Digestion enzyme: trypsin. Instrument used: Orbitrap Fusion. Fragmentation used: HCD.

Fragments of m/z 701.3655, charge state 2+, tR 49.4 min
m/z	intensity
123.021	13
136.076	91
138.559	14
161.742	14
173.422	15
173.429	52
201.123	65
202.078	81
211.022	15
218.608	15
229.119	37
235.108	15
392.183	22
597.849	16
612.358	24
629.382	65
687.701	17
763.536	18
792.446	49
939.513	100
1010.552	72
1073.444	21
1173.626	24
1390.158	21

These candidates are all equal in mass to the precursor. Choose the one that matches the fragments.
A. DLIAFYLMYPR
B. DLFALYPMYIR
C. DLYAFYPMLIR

C
Matched b and y ions per candidate: 2 for A, 2 for B and 7 for C.

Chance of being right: 0.99
Peaks accounted for: immonium Y (136.076); a2 (201.123); b2 (229.119); int. YA (235.108); b3 (392.183); y5-NH3 (612.358); y5 (629.382); y6 (792.446); y7 (939.513); y8 (1010.552); y9 (1173.626)